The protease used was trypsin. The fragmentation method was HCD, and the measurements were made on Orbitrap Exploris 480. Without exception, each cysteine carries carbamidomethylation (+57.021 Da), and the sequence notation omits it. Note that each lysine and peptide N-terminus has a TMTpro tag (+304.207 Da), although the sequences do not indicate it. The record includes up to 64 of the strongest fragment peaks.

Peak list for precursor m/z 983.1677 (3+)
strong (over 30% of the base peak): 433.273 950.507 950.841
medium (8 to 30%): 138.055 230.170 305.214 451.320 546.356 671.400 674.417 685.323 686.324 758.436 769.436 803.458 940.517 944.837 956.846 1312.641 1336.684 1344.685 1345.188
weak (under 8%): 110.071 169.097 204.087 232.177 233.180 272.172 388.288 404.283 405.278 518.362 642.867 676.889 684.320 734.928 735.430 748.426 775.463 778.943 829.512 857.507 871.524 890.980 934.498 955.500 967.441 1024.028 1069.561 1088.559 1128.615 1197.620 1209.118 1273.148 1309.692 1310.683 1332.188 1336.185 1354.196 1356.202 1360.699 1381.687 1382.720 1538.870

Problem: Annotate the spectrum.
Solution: 451.32 = y1 +K | 671.40 = y3 +GY | 758.44 = y4 +S | 871.52 = y5 +L | 1128.62 = y7 +EQ | 642.87 = y8++ +R | 734.93 = y10++ +AL | 433.27 = b1 +Q | 546.36 = b2 +I | 674.42 = b3 +Q | 803.46 = b4 +E | 940.52 = b5 +H | 1069.56 = b6 +E | 1197.62 = b7 +Q | 1312.64 = b8 +D | 769.44 = y11-H3PO4++ | 890.98 = y13-H3PO4++ | 955.50 = y14-H3PO4++ | 1024.03 = y15-H3PO4++ | 1088.56 = y16-H3PO4++ | 1209.12 = y18-H3PO4++ | 405.28 = a1 | 518.36 = a2 | 775.46 = a4 | 950.51 = precursor-H3PO4+++ | 110.07 = imm. H | 305.21 = cleaved tag | 735.43 = y10++ M+1 | 950.84 = precursor-H3PO4+++ M+1

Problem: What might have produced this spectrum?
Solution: QIQEHEQDS[Phospho]ALREQLSGYK
Estimated confidence: secure, 99%